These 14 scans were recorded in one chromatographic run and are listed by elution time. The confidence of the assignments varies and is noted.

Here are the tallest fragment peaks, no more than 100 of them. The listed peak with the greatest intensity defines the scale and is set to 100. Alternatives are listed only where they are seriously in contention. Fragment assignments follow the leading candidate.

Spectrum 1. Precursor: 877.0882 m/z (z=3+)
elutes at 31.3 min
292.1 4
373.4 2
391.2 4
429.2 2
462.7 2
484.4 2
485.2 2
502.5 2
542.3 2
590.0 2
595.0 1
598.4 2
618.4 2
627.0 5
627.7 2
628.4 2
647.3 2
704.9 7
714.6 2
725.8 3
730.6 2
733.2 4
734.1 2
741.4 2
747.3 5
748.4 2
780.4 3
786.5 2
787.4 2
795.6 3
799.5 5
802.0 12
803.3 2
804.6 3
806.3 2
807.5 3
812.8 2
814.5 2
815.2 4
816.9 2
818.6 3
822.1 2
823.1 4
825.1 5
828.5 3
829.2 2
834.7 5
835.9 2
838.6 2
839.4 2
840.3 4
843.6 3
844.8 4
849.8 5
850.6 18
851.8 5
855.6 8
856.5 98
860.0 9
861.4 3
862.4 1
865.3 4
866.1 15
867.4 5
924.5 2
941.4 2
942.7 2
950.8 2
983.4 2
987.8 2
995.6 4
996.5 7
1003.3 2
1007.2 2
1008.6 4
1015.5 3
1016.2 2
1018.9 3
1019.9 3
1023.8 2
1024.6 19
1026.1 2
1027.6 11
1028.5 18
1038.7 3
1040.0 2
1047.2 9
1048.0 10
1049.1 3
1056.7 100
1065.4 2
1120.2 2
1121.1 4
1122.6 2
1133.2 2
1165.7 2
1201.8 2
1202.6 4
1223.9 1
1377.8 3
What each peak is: -
Rank 1: unknown
Neutral mass: 2628.243 Da

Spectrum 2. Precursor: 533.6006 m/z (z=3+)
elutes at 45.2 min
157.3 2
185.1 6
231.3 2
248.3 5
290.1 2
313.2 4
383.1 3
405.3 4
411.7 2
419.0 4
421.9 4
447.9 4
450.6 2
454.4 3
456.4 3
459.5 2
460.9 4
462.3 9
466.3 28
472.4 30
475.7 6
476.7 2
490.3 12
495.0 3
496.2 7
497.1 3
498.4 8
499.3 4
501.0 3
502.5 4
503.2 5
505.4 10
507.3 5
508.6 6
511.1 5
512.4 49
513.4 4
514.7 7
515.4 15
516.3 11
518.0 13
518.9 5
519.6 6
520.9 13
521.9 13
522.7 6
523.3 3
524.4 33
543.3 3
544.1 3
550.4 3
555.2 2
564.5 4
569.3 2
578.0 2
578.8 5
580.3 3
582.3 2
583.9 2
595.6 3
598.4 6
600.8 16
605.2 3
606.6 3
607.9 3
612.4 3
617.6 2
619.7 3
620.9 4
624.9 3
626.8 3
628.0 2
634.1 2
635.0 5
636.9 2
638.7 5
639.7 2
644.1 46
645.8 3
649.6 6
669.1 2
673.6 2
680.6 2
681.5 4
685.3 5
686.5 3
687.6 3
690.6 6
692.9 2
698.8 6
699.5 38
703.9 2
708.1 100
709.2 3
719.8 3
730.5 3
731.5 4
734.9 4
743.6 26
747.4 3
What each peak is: 600.8 is y10^2+; 644.1 is y11^2+; 708.1 is y12^2+; 472.4 is y12^3+; 743.6 is y13^2+; 313.2 is b3
Rank 1: LAQSNGWGVMVSH[Carbamidomethyl]R - 55%; alternatively LAQSNGWGVM[Carbamidomethyl]VSHR - 20%; alternatively something else - 25%
Same sequence; the site is what is uncertain.
Neutral mass: 1597.780 Da

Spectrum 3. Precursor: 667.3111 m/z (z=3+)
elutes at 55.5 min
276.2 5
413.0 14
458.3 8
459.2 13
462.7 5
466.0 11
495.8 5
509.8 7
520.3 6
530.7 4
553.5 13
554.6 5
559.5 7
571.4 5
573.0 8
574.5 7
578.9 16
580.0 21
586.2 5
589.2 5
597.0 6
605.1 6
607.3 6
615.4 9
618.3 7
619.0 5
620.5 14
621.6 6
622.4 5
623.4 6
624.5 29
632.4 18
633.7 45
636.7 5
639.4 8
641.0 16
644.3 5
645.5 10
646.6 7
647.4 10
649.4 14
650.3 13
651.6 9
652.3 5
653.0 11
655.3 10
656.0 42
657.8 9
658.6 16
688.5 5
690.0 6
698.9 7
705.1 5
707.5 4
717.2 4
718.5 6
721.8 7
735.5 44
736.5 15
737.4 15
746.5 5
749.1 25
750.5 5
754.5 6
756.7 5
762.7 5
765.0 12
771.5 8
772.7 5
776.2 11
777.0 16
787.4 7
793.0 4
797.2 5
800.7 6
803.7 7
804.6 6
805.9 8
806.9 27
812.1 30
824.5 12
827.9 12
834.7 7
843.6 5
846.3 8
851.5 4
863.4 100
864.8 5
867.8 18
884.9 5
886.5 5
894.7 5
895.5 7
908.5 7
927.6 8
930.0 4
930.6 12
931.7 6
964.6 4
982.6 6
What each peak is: 459.2 is y5; 574.5 is y6; 737.4 is y7; 824.5 is y8; 413.0 is y8^2+; 895.5 is y9; 982.6 is y10; 633.7 is y12^2+; 846.3 is y16^2+; 607.3 is b5; 735.5 is b6; 553.5 is b9^2+; 632.4 is b11^2+; 927.6 is b17^2+; 580.0 is b10-H2O^2+; 736.5 is b6 13C
Rank 1: [Carbamidomethyl]-HDPSLQPWSASYDPGSAK - 45%; alternatively H[Carbamidomethyl]DPSLQPWSASYDPGSAK - 20%; alternatively HD[Carbamidomethyl]PSLQPWSASYDPGSAK - 10%; alternatively something else - 25%
Same sequence; the site is what is uncertain.
Neutral mass: 1998.911 Da

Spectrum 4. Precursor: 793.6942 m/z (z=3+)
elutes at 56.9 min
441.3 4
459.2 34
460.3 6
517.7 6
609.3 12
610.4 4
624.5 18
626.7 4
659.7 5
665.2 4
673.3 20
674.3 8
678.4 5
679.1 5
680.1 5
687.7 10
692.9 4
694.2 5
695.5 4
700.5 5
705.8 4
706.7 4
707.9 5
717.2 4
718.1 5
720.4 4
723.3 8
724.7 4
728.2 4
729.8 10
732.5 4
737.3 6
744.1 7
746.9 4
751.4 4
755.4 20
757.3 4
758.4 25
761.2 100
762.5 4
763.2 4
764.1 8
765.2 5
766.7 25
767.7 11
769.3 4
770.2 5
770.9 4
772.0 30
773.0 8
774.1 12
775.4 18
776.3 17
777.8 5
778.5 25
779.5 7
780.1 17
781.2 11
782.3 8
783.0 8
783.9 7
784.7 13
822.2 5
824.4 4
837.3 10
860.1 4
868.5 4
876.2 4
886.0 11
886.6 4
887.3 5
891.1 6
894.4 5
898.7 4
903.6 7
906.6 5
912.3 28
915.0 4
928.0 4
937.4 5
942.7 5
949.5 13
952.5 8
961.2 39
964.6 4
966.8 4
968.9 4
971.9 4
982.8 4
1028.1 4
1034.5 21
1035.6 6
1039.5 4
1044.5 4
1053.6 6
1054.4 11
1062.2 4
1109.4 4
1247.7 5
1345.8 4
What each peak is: 459.2 is y5; 824.4 is y8; 673.3 is y12^2+; 886.0 is y16^2+; 755.4 is y20^3+; 609.3 is b5; 906.6 is b8; 1034.5 is b9; 778.5 is b13^2+; 961.2 is b16^2+; 775.4 is b7-H2O; 729.8 is b13-H3PO4^2+; 912.3 is b16-H3PO4^2+; 624.5 is y12-H3PO4^2+ or y11^2+; 837.3 is y15^2+ or y16-H3PO4^2+; 761.2 is p-H3PO4^3+; 460.3 is y5 13C; 610.4 is b5 13C; 1035.6 is b9 13C
Rank 1: DIKHDPSLQPWS[Phospho]ASYDPGSAK - 90%; alternatively DIKHDPSLQPWSAS[Phospho]YDPGSAK - 5%
Same sequence; the site is what is uncertain.
Modifications: phosphorylation on S12
Neutral mass: 2378.061 Da

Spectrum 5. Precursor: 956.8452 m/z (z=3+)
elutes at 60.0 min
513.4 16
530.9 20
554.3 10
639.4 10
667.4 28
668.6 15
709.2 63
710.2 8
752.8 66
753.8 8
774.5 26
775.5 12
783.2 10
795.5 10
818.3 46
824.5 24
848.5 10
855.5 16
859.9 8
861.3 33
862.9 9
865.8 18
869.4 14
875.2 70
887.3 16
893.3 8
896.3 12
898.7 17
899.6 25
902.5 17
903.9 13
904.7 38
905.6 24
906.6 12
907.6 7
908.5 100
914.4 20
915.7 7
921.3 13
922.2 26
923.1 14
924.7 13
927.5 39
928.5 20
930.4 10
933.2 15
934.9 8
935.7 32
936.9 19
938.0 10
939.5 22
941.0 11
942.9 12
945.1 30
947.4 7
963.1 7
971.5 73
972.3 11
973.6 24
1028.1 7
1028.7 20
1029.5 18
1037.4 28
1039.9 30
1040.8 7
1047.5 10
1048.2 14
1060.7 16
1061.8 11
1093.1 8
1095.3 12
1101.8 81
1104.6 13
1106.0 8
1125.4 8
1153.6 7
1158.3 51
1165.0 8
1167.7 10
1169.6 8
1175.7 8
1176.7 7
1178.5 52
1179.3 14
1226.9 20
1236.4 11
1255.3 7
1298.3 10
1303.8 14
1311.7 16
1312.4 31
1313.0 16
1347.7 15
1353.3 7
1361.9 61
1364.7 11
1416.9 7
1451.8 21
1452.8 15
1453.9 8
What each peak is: 513.4 is y5; 1060.7 is y9; 1175.7 is y10; 1303.8 is y11; 1416.9 is y12; 709.2 is y12^2+; 1101.8 is y18^2+; 1158.3 is y19^2+; 1226.9 is y20^2+; 818.3 is y20^3+; 861.3 is y21^3+; 554.3 is b5; 667.4 is b6; 795.5 is b7; 1178.5 is b19^2+; 1312.4 is b22^2+; 875.2 is b22^3+; 1361.9 is b23^2+; 908.5 is b23^3+; 1169.6 is b19-H2O^2+; 904.7 is y15^2+ or y8; 1061.8 is y9 13C; 1176.7 is y10 13C
Rank 1: ASEEHLKQ[Deamidated]HYIDLKDRPFFPGLVK - 50%; alternatively ASEEHLKQHYIDLKDR[Deamidated]PFFPGLVK - 15%; alternatively something else - 35%
Same sequence; the site is what is uncertain.
Neutral mass: 2867.514 Da

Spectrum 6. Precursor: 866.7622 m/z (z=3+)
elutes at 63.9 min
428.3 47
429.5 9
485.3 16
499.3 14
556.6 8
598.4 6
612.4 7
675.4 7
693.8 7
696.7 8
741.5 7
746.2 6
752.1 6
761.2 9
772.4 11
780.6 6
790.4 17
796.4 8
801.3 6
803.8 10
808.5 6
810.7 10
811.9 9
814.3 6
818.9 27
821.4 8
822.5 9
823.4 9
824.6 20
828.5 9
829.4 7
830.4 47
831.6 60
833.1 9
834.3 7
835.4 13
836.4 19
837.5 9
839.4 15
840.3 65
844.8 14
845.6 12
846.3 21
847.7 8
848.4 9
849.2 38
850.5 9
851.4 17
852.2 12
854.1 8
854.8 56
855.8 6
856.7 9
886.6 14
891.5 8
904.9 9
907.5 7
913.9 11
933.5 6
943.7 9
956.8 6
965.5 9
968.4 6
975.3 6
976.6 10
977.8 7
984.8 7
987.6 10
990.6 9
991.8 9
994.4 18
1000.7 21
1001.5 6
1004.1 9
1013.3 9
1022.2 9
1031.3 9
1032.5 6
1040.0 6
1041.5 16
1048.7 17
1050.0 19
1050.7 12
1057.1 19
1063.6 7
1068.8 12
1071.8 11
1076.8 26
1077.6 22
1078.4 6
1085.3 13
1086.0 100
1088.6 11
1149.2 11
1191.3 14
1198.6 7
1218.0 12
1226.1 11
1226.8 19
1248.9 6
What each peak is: 428.3 is y4; 499.3 is y5; 612.4 is y6; 772.4 is y7; 886.6 is y8; 987.6 is y9; 1088.6 is y10; 854.1 is y16^2+; 913.9 is b16^2+; 1050.7 is b18^2+; 1086.0 is b19^2+; 1191.3 is b21^2+; 1226.8 is b22^2+
Rank 1: YDNSLK[Carboxymethyl]IVSNASC[Carbamidomethyl]TTNC[Carbamidomethyl]LAPLAK - 25%; alternatively something else - 75%
Neutral mass: 2597.265 Da

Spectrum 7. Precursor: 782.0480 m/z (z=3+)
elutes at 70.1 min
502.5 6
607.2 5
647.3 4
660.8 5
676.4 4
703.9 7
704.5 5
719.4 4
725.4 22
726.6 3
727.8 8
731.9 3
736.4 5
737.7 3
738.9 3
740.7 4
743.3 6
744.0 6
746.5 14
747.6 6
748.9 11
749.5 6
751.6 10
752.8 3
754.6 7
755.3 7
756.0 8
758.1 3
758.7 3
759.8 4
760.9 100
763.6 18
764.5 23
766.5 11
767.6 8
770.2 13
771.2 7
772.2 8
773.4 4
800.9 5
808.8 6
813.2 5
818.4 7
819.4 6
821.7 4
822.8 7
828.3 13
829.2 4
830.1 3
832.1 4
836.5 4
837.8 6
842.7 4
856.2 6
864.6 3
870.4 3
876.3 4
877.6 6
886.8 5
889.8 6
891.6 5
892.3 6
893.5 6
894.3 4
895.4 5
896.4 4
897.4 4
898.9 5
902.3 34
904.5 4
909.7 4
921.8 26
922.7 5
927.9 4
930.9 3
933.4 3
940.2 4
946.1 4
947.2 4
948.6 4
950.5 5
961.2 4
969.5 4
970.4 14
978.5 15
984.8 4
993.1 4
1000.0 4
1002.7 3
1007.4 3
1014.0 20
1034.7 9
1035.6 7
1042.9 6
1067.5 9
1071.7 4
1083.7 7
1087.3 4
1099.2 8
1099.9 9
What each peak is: -
Rank 1: no confident match
Neutral mass: 2343.122 Da

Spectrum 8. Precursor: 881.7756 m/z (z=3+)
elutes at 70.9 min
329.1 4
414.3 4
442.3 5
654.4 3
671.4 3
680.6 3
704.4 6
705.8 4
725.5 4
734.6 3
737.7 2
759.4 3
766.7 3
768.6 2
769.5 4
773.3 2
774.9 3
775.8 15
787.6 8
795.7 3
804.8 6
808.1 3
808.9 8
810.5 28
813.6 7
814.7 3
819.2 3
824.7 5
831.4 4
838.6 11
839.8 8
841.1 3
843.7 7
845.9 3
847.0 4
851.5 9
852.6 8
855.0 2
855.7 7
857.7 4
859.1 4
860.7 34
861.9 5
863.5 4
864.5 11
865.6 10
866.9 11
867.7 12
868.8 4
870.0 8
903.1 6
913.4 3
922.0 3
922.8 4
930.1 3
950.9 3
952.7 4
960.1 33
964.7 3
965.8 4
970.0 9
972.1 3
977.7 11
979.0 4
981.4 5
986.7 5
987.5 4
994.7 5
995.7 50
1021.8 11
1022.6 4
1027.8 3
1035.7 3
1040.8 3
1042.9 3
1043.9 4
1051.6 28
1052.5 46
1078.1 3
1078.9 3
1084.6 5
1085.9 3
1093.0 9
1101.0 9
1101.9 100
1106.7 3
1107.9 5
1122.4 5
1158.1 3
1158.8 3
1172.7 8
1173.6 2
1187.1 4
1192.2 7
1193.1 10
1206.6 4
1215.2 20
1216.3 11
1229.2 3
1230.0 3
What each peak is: 867.7 is y14^2+; 960.1 is y16^2+; 995.7 is y17^2+; 1101.9 is y19^2+; 1215.2 is y22^2+; 810.5 is y22^3+; 329.1 is b4; 442.3 is b5; 654.4 is b7; 725.5 is b8; 1052.5 is y18^2+ or b11-H2O
Rank 1: DVGGIVLANAC[Carbamidomethyl]GPC[Carbamidomethyl]IGQ[Deamidated]WDRKDIK - 50%; alternatively DVGGIVLANAC[Carbamidomethyl]GPC[Carbamidomethyl]IGQWDR[Deamidated]KDIK - 10%; alternatively something else - 40%
Same sequence; the site is what is uncertain.
Neutral mass: 2642.305 Da

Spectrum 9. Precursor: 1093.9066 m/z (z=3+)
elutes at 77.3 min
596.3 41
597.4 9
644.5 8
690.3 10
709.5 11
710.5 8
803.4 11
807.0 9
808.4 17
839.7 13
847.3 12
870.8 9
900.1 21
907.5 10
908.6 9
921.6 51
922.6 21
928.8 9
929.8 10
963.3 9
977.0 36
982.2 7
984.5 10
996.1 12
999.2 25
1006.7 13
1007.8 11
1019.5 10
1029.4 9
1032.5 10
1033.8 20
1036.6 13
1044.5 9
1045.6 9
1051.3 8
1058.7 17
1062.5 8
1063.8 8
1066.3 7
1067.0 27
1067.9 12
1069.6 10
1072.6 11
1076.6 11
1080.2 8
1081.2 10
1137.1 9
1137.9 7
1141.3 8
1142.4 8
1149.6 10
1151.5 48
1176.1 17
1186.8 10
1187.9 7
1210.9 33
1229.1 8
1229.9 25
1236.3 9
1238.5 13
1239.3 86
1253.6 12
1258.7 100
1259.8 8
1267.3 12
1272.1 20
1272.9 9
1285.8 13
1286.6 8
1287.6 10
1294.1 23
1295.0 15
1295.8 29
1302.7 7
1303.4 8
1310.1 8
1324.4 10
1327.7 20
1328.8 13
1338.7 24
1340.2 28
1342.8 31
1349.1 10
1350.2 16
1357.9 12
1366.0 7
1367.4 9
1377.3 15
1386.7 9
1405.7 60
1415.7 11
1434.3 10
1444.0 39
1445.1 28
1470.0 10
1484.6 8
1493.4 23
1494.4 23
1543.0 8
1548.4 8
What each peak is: -
Rank 1: unidentified
Neutral mass: 3278.698 Da

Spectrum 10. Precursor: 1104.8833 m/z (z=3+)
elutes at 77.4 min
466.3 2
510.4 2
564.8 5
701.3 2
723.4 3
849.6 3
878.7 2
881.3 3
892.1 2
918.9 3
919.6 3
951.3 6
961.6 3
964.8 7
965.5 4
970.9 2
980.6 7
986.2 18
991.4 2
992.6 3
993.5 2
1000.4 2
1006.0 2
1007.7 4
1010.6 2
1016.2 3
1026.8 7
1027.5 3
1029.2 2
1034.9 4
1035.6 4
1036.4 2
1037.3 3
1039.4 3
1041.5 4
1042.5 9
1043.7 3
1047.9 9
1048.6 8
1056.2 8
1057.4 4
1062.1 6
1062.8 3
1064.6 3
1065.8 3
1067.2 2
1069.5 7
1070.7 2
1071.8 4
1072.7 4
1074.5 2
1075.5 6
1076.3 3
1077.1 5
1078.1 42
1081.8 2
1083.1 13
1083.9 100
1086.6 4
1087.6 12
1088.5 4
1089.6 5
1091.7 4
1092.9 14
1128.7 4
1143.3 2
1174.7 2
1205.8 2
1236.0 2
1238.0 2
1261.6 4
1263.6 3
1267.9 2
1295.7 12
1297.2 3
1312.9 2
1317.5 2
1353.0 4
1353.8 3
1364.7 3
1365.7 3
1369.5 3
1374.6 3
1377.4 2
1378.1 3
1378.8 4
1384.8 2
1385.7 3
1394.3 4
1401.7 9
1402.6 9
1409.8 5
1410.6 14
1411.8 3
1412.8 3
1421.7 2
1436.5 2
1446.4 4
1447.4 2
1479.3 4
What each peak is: 1128.7 is y9; 986.2 is y24^3+; 723.4 is b6; 965.5 is b8; 1092.9 is b18^2+; 1401.7 is b23^2+; 1056.2 is b26^3+; 1047.9 is y25^3+ or y17-H2O^2+; 1083.9 is b18-H2O^2+ or b18-NH3^2+
Rank 1: GIWHNDNKSFLVWVNEEDHLRVISM[Oxidation]EK isolated at M+1 - 95%
Modifications: oxidation on M25
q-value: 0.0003
Neutral mass: 3311.628 Da (M+1 peak)

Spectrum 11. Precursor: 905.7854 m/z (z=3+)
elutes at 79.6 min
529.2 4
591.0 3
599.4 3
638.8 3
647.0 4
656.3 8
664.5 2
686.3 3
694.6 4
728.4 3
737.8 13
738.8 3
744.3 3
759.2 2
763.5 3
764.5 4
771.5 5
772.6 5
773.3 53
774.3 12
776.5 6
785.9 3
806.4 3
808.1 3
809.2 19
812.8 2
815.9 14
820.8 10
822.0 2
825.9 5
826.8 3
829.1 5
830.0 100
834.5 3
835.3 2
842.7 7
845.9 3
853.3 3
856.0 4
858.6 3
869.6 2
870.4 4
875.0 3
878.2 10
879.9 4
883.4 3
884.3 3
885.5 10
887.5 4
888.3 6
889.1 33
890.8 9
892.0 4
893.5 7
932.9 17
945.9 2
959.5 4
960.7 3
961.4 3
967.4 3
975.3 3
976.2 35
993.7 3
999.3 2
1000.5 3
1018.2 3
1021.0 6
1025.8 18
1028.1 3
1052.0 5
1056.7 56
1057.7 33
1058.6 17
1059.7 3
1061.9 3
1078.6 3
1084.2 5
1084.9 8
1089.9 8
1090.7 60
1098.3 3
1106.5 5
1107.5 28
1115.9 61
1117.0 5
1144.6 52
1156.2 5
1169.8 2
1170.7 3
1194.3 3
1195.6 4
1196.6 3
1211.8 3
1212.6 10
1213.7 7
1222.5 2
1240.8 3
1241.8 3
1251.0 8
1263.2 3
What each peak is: -
Rank 1: unidentified
Neutral mass: 2714.334 Da

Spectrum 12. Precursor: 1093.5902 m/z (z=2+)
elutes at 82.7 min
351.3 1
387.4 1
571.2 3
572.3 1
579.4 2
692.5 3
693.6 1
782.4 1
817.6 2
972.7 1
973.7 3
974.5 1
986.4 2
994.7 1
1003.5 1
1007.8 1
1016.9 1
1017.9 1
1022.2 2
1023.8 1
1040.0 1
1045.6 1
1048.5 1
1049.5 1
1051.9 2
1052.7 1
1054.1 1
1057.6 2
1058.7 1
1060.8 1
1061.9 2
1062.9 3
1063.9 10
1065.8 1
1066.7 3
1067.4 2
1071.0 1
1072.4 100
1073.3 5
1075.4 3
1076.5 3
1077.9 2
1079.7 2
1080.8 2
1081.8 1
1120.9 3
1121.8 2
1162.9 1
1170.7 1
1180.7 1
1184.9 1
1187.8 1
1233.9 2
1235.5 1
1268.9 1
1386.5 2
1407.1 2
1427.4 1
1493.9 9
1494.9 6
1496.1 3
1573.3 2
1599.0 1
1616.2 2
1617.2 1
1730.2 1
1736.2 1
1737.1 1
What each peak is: 973.7 is y9; 1120.9 is y10; 571.2 is b5; 1066.7 is b9; 572.3 is b5 13C; 974.5 is y9 13C; 1121.8 is y10 13C
Rank 1: HGVYNPNK[Carbamyl]IFGVTTLDIVR - 40%; alternatively something else - 60%
Neutral mass: 2185.166 Da

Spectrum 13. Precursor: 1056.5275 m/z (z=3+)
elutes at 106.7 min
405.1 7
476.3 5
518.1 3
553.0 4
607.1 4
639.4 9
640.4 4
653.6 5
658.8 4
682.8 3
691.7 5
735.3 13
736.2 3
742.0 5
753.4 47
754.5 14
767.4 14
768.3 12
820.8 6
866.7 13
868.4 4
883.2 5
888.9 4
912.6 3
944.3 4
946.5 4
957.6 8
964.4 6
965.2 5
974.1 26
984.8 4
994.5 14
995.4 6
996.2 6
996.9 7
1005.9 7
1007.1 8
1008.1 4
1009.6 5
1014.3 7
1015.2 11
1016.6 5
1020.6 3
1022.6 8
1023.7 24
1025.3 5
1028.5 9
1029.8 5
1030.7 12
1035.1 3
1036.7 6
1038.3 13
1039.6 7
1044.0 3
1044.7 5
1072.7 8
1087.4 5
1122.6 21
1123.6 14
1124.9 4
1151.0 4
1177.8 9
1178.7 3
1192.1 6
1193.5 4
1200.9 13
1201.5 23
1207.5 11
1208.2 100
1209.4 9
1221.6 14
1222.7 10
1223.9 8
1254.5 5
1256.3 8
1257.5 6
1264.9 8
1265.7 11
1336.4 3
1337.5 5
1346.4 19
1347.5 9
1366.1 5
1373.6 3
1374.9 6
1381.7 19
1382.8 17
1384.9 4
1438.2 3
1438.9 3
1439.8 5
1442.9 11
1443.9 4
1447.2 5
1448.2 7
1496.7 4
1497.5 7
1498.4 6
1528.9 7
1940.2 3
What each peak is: 476.3 is y4; 639.4 is y5; 767.4 is y6; 994.5 is y8; 1122.6 is y9; 1221.6 is y10; 1207.5 is y21^2+; 1022.6 is y27^3+; 753.4 is b7; 1200.9 is b22^2+; 1264.9 is b23^2+; 1346.4 is b24^2+; 1381.7 is b25^2+; 1447.2 is b26^2+; 1496.7 is b27^2+; 735.3 is b7-H2O; 946.5 is b9-NH3; 640.4 is y5 13C; 754.5 is b7 13C; 1123.6 is y9 13C; 1222.7 is y10 13C
Rank 1: THTQDAVPLTLGQEFSGYVQQVQYAMVR isolated at M+1 - 90%
Modifications: none
Neutral mass: 3166.561 Da (M+1 peak)

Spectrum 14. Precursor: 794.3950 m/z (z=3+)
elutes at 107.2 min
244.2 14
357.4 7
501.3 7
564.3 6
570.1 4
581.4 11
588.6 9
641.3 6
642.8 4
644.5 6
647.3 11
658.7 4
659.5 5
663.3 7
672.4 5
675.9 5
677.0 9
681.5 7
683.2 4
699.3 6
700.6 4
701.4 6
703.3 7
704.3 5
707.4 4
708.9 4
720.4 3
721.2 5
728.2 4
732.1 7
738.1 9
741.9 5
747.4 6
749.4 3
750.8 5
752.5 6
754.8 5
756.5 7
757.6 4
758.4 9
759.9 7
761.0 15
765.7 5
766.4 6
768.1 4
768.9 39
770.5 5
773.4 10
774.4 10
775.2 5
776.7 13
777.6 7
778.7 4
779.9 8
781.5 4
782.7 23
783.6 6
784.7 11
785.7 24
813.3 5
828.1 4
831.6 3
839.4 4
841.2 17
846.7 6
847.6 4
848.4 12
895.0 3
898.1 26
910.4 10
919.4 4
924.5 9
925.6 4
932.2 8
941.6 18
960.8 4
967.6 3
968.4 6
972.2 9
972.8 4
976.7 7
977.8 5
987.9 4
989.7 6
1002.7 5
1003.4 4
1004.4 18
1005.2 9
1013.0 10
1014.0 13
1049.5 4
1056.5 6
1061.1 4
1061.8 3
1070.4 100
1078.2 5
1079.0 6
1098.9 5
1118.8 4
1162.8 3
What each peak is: 244.2 is y2; 501.3 is y5; 701.4 is y7; 848.4 is y8; 581.4 is b11^2+; 841.2 is b15^2+; 1013.0 is b19^2+; 758.4 is b14-H2O^2+; 932.2 is b17-H2O^2+
Rank 1: [Carbamyl]-VAMQDATAQMAMLQFISSGLPK - 35%; alternatively something else - 65%
Neutral mass: 2380.163 Da

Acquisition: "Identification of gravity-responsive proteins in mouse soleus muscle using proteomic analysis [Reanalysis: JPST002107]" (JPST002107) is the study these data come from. Organism: Mus musculus. The peptides result from digestion with trypsin. Data were collected with CID fragmentation on LTQ Orbitrap Elite. Low-resolution MS/MS; allow 0.5 m/z on fragment masses.